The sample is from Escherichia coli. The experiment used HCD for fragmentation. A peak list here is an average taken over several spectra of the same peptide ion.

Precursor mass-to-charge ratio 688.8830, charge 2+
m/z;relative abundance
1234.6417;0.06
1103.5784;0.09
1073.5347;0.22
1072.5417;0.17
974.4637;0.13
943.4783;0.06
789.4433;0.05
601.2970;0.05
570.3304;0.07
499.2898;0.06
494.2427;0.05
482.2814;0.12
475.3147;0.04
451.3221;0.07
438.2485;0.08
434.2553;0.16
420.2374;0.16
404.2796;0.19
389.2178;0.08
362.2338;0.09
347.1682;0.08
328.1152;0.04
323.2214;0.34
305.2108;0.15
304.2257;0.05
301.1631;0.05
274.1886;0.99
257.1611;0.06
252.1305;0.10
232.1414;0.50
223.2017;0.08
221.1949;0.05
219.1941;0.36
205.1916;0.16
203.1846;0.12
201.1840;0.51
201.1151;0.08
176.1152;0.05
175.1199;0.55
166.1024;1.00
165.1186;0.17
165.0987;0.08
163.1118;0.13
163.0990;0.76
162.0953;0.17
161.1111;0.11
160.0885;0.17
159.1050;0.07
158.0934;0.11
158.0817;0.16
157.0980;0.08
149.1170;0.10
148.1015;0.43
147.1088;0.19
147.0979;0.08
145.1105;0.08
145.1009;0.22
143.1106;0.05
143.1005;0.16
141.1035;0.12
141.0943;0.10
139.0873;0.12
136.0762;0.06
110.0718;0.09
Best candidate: [iTRAQ8plex]-GHAFAVTDVR, probability 0.99
Monoisotopic mass: 1375.7515 Da
Backbone bonds with an ion: 6 of 9
Protein: Cytochrome c-552 (nrfA, P0ABK9)
Order not shown by the fragments: F4-T7
Fragment annotation: 175.1199 y1, 274.1886 y2, 389.2178 y3, 362.2338 b1, 499.2898 b2, 570.3304 b3, 1103.5784 b8, 158.0934 y1-NH3, 257.1611 y2-NH3, 789.4433 y7-H2O, 110.0718 imm H, 305.2108 intact tag